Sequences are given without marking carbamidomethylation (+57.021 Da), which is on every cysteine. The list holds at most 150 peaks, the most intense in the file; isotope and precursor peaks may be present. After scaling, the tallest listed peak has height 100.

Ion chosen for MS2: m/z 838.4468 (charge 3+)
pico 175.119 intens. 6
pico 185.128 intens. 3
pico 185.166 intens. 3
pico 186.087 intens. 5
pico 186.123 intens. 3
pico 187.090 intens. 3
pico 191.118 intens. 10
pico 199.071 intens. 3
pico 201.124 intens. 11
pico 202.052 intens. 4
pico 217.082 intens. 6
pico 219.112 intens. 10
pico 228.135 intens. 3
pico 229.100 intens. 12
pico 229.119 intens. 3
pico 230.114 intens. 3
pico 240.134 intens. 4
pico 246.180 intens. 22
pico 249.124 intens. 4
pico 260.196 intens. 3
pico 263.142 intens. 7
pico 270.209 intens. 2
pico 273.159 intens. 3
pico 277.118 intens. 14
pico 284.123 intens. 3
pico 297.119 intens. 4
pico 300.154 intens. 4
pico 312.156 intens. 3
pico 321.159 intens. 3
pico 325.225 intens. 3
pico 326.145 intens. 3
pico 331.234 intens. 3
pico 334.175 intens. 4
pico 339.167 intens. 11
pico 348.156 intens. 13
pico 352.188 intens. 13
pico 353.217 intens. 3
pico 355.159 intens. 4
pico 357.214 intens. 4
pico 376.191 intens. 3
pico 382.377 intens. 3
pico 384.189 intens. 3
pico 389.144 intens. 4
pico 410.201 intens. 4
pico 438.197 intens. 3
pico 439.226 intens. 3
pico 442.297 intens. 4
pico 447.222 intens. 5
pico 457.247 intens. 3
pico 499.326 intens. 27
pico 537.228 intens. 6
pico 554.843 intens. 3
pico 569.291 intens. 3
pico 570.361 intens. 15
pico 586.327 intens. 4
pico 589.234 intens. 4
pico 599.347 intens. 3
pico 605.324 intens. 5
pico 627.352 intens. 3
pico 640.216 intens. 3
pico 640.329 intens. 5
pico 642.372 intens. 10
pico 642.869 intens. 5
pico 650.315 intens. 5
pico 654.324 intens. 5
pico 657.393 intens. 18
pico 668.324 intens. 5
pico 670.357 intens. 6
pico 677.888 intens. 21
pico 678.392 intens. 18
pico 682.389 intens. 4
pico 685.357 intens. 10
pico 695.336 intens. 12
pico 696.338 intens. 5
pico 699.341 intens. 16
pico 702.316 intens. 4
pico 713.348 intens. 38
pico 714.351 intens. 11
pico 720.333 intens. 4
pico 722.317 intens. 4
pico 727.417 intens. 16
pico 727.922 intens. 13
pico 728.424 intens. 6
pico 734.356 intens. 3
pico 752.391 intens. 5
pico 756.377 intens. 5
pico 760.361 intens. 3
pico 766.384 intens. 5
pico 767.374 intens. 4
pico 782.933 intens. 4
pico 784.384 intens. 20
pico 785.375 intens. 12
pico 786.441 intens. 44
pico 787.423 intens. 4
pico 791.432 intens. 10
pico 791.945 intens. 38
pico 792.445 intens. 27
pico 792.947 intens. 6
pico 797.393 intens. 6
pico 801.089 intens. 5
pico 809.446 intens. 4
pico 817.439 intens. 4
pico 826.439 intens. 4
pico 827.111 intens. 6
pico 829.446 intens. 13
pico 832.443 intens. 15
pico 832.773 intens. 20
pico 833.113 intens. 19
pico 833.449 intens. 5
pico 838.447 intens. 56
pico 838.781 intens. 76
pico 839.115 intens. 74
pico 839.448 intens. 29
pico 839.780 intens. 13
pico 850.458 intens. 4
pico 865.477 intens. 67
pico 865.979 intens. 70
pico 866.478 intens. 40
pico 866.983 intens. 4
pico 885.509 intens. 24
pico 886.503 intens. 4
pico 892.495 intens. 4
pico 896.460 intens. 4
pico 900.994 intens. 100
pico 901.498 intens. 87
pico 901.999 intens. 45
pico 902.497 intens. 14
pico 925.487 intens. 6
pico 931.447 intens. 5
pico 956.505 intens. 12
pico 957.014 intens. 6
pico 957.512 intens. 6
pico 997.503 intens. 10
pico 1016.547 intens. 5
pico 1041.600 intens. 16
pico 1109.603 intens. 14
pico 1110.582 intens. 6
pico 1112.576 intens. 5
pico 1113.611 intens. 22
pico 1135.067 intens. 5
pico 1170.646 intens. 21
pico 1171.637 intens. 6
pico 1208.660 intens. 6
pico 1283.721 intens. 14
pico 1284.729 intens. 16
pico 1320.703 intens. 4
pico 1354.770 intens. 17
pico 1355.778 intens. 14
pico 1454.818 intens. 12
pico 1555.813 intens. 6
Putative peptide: SGKSELE(-18.01)AFEVALENVRPTVEVK
ID confidence: 75%
Could also be: SGKSE(-18.01)LEAFEVALENVRPTVEVK, 10%; something else, 15%
The peaks do not settle the modification site.
Measured neutral mass: 2512.319 Da
Explained peaks, taking the likeliest candidate:
* 185.128 = internal AL
* 186.123 = internal GK
* 191.118 = internal AF-CO
* 199.071 = internal SE-H2O
* 201.124 = internal TV
* 217.082 = internal SE
* 219.112 = internal AF
* 229.119 = internal EV
* 246.180 = y2
* 249.124 = internal FE-CO
* 273.159 = b3
* 277.118 = internal FE
* 300.154 = internal EVA
* 348.156 = internal AFE
* 357.214 = y3-H2O
* 384.189 = b8-NH3^2
* 447.222 = internal AFEV
* 642.372 = y11^2
* 642.869 = y11^2+i
* 677.888 = y12^2
* 678.392 = y12^2+i
* 695.336 = b7-H2O
* 696.338 = b7-H2O+i
* 713.348 = b7
* 714.351 = b7+i
* 727.417 = y13^2
* 727.922 = y13^2+i
* 728.424 = y13^2+2i
* 766.384 = b8-H2O
* 782.933 = y14-H2O^2
* 784.384 = b8
* 785.375 = b15-NH3^2
* 791.945 = y14^2
* 792.445 = y14^2+i
* 792.947 = y14^2+2i
* 832.443 = precursor-H2O^3
* 832.773 = precursor-H2O^3+i
* 833.113 = precursor-H2O^3+2i
* 833.449 = precursor-H2O^3+3i
* 838.447 = precursor^3
* 838.781 = precursor^3+i
* 839.115 = precursor^3+2i
* 839.448 = precursor^3+3i
* 865.477 = y15^2
* 865.979 = y15^2+i
* 866.478 = y15^2+2i
* 866.983 = y15^2+3i
* 892.495 = y16-NH3^2
* 900.994 = y16^2
* 901.498 = y16^2+i
* 901.999 = y16^2+2i
* 902.497 = y16^2+3i
* 931.447 = b9
* 956.505 = y17^2
* 957.014 = y17^2+i
* 957.512 = y17^2+2i
* 1041.600 = y9
* 1112.576 = y20-NH3^2
* 1170.646 = y10
* 1283.721 = y11
* 1284.729 = y11+i
* 1354.770 = y12
* 1355.778 = y12+i

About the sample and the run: Experimental condition: method: data-dependent acquisition. Digestion: trypsin. Precursor fragmentation: HCD.